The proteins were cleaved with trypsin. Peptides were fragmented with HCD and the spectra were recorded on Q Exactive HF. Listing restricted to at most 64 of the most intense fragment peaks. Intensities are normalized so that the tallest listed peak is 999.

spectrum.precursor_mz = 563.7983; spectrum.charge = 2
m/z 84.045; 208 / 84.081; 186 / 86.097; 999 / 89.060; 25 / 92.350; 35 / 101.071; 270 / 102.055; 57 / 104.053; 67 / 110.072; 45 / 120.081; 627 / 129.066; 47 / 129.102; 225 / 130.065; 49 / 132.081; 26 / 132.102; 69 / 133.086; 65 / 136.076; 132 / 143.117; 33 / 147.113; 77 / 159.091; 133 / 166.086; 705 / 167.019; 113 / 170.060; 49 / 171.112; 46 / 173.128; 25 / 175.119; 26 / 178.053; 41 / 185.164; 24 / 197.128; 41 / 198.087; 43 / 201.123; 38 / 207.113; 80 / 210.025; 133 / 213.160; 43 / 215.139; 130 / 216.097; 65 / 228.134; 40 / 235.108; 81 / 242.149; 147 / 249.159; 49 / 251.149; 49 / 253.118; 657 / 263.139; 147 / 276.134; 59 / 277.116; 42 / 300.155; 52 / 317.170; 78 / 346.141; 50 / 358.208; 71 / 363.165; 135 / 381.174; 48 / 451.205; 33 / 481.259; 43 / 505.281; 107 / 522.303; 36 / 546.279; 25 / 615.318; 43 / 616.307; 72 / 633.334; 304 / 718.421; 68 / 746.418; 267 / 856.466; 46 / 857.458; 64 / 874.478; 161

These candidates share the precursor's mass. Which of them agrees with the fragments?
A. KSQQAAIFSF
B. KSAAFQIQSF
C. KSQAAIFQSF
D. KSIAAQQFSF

KSAAFQIQSF, option B.

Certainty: near certain
Explained peaks:
86.097  imm(L/I)
166.086  y1
253.118  y2
120.081  imm(F)
633.334  b6
101.071  imm(Q)
746.418  b7
84.045  imm(Q-NH3)
84.081  imm(K-NH3)
874.478  b8
242.149  internal-QI
363.165  y3-H2O
505.281  b5
235.108  y2-H2O
317.170  b6++
616.307  b6-NH3
358.208  b4
718.421  a7
216.097  internal-QS
857.458  b8-NH3
276.134  internal-FQ
381.174  y3
856.466  b8-H2O
615.318  b6-H2O
481.259  b9++
198.087  internal-QS-H2O